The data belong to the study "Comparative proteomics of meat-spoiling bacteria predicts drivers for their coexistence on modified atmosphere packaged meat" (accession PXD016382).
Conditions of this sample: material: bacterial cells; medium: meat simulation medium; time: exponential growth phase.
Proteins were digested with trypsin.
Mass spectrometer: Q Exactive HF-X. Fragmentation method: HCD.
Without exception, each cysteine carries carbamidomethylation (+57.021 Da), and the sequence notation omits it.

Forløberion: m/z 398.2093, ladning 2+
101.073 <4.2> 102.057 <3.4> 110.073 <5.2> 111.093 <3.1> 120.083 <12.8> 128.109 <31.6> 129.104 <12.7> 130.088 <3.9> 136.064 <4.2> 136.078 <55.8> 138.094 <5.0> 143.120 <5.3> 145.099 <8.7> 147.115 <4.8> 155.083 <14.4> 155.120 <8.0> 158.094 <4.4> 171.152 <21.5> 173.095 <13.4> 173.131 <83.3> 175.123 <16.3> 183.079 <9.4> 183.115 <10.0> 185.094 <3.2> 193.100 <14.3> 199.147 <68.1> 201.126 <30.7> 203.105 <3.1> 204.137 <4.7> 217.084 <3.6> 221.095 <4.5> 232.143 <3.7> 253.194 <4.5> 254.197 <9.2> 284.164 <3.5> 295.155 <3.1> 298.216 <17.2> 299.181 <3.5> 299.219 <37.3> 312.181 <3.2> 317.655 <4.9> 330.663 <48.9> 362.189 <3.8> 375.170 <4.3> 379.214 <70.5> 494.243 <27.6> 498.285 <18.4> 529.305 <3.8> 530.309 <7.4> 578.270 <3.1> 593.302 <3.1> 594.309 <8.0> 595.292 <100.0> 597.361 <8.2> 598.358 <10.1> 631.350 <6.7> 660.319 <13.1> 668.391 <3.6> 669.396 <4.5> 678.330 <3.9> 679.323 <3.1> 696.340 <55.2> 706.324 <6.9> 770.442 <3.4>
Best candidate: VTTDFGR
Chance of being right: 0.99
Other candidates: none in contention
PTMs: none
Molecular formula: C34H54N10O12
Precursor mass error: +14.8 ppm
Cleavages seen: 6 of 6
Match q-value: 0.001
Protein: Class I SAM-dependent methyltransferase (RAK27_15845, A0AAW9K7D4)
Protein's organism: Carnobacterium maltaromaticum
Precursor neutral mass: 794.404 Da
Assigned peaks:
  120.083 imm. F
  158.094 y1-NH3
  173.131 a2
  175.123 y1
  183.115 b2-H2O
  185.094 TT-H2O internal
  201.126 b2
  203.105 TT internal
  217.084 TD internal
  232.143 y2
  284.164 b3-H2O
  362.189 y3-NH3
  379.214 y3
  494.243 y4
  578.270 y5-NH3
  595.292 y5
  678.330 y6-H2O
  696.340 y6